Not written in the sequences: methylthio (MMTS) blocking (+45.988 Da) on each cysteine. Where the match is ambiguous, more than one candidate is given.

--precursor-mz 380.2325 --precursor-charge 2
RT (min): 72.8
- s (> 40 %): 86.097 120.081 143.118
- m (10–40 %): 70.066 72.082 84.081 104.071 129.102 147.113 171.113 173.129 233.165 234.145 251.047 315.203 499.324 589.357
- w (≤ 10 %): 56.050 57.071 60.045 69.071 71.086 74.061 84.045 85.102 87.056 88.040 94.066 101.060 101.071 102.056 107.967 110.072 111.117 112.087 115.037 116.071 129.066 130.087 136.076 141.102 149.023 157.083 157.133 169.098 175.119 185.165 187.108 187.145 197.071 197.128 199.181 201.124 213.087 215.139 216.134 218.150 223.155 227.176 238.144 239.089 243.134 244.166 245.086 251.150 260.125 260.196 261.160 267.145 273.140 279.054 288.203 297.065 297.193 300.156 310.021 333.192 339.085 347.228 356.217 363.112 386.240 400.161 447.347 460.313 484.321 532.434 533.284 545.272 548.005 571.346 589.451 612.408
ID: no confident match

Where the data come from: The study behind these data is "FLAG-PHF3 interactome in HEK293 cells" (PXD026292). The biological source of the sample is Homo sapiens. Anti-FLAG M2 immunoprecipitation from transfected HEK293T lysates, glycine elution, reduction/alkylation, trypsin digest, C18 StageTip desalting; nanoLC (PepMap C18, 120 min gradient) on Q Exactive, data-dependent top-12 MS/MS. Experimental condition: strain: HEK293T; material: cells (anti-FLAG immunoprecipitate); treatment: empty vector control; time: 48 h after transfection; extract: glycine eluate, trypsin digest. The proteins underwent trypsin digestion. Setup: Q Exactive, HCD.